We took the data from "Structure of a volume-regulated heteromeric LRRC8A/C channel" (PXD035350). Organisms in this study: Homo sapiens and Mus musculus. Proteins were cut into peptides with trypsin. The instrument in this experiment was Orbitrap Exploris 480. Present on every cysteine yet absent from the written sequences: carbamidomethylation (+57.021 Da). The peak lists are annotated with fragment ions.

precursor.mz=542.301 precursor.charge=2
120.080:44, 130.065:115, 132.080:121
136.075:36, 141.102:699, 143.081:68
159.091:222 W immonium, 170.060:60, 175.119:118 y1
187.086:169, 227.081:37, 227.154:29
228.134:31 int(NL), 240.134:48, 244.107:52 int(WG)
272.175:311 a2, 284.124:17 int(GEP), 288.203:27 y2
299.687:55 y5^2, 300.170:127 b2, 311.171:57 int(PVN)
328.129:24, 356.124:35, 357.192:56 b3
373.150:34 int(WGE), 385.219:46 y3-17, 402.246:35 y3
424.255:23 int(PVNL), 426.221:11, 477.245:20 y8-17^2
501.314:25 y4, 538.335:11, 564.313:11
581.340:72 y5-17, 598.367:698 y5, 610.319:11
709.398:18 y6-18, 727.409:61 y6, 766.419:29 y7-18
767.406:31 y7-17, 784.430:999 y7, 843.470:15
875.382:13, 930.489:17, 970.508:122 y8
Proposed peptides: {"LWGEPVNLR": 0.99}
Elemental formula: C50H78N14O13; Intensity explained: 68%; Cleavages seen: 8 of 8; Measured neutral mass: 1082.587 Da; Stretches of unproven order: none